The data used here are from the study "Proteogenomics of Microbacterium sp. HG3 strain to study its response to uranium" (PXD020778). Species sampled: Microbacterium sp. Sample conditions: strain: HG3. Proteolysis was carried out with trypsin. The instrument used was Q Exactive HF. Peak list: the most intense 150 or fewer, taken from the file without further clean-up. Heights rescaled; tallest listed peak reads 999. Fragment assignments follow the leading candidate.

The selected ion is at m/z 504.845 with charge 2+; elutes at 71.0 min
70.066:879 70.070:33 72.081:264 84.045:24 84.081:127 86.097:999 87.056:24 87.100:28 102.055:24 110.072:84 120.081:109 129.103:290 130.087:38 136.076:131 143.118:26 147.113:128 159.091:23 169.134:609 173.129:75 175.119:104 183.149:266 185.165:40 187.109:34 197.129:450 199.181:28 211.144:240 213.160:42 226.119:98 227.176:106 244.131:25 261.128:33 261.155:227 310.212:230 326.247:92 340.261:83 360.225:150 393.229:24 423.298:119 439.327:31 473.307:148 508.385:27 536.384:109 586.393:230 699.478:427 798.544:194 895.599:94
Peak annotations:
  147.113 y1
  261.155 y2
  360.225 y3
  473.307 y4
  586.393 y5
  699.478 y6
  798.544 y7
  895.599 y8
  211.144 b2
  310.212 b3
  423.298 b4
  536.384 b5
  129.103 y1-18
  130.087 y1-17
  244.131 y2-17
  183.149 a2
  508.385 a5
  169.134 int(PV-28)
  185.165 int(VI-28)
  197.129 int(PV)
  199.181 int(IL-28)
  213.160 int(VI)
  227.176 int(IL)
  326.247 int(VIL)
  340.261 int(ILL)
  439.327 int(VILL)
  70.066 imm. P
  72.081 imm. V
  84.081 imm. K-17
  86.097 imm. L/I
  87.056 imm. N
  87.100 imm. L/I isotope
Peptide: LPVILLVNK
Certainty: 99%
Modifications: none
Formula: C49H89N11O11
Calculated mass: 1007.6743 Da
Backbone bonds with an ion: 8 of 8
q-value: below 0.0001
Precursor neutral mass: 1007.675 Da
Order taken from the database: none